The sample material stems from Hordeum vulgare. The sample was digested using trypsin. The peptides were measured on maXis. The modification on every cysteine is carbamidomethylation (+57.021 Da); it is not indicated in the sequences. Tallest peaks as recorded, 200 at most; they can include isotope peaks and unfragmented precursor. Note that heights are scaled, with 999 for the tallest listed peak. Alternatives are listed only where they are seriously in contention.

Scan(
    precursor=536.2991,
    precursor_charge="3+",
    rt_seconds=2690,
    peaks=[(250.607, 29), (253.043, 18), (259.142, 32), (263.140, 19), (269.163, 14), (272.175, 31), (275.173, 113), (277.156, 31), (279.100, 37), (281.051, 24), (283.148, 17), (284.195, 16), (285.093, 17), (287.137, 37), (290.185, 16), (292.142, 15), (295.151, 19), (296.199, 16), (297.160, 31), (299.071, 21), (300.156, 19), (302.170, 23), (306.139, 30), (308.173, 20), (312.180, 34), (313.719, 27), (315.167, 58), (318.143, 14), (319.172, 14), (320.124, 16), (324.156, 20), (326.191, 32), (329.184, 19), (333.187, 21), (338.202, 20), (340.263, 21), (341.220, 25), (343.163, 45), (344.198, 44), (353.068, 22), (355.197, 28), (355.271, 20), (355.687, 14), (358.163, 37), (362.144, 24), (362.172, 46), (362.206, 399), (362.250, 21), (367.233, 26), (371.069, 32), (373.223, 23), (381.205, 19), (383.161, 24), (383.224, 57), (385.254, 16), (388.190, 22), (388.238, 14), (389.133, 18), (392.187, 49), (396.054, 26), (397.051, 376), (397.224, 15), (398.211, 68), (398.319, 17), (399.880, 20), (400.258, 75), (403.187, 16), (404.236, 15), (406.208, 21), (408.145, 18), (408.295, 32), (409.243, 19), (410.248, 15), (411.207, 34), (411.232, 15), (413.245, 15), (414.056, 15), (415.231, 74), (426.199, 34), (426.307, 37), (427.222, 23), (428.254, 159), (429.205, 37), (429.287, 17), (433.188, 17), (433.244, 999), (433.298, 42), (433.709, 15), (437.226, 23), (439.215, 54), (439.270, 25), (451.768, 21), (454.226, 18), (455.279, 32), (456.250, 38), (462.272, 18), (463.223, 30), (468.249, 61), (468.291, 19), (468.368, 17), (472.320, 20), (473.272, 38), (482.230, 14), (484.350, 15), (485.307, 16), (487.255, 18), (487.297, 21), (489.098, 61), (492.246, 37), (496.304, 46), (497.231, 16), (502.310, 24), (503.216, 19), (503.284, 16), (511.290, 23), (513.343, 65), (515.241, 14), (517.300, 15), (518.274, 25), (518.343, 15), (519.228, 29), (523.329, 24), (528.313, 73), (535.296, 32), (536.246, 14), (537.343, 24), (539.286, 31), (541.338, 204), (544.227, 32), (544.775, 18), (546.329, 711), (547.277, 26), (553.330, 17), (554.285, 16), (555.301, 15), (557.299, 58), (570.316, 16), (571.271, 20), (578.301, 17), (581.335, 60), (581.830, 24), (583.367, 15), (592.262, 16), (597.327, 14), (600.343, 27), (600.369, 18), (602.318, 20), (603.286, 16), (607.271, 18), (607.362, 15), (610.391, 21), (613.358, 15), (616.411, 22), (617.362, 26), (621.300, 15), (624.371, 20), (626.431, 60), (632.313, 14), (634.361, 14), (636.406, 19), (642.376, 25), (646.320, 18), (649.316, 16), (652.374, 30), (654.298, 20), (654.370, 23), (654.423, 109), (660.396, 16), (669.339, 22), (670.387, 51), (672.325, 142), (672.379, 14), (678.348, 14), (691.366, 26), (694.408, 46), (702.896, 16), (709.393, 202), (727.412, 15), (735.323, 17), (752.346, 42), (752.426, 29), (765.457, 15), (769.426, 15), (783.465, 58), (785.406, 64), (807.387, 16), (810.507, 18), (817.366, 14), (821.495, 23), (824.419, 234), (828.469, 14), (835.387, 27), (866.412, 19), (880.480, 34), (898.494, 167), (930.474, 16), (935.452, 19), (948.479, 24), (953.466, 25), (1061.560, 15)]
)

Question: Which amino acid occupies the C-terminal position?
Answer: The residue is lysine (K).

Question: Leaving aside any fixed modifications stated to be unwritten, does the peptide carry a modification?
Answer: The answer is no.

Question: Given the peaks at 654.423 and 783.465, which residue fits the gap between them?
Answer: Observed 129.042, residue mass 129.043, matched to glutamate (E).

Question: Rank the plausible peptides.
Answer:
1) ILKADIEDYLASGAK (prob. 99%)

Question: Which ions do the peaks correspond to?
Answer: 275.173 = y3; 277.156 = internal YL; 279.100 = internal DY; 287.137 = internal ASGA; 300.156 = internal ADI; 315.167 = internal KAD; 329.184 = internal LASG; 344.198 = y4-18; 355.197 = y7^2+; 355.271 = b3; 358.163 = internal DIE; 362.206 = y4; 392.187 = internal DYL; 408.145 = internal EDY; 415.231 = y5-18; 426.307 = b4; 428.254 = internal LKAD; 433.244 = y5; 463.223 = internal DYLA; 513.343 = a5; 523.329 = b5-18; 528.313 = y6-18; 541.338 = b5; 546.329 = y6; 626.431 = a6; 654.423 = b6; 709.393 = y7; 765.457 = b7-18; 783.465 = b7; 807.387 = y8-17; 824.419 = y8; 880.480 = b8-18; 898.494 = b8; 935.452 = y9-18; 953.466 = y9; 1061.560 = b9

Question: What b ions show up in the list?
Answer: b3, b4, b5, b6, b7, b8 and b9.

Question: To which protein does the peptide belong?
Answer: Acetyltransferase component of pyruvate dehydrogenase complex (LOC123404819, A0A8I6XXG7), residues 286 to 300.

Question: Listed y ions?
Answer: y3, y4, y5, y6, y7, y8 and y9.